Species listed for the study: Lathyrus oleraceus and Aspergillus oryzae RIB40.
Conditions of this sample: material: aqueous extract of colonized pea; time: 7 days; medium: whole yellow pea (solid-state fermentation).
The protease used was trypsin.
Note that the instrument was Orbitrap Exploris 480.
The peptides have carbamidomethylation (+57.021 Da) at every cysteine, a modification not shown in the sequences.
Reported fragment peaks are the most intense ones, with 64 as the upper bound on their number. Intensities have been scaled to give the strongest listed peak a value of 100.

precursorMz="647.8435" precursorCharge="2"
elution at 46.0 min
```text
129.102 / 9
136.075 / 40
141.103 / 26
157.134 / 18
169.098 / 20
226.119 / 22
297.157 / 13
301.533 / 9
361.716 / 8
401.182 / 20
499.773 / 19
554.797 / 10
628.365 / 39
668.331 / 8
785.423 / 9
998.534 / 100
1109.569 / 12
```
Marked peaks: 129.102 (y1-H2O+); 141.103 (a2+); 169.098 (b2+); 226.119 (internal PQ); 297.157 (b3+); 499.773 (y9++); 554.797 (y10-H2O++); 628.365 (y6+); 998.534 (y9+); 1109.569 (y10-NH3+)
Matches:
* APQPCIPAELAK	85%
Chemical formula: C57H95N15O17S
Calculated monoisotopic mass: 1293.6751 Da
Precursor error: -2.1 ppm
Bonds covered: 3 of 11
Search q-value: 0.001
From protein: DNA, SC012 (AO090012000164, Q2UDI1)
Taxon: Aspergillus oryzae
Cleavage: one end was not made by the enzyme
Order taken from the database: A1-P2, P4-I6, P7-K12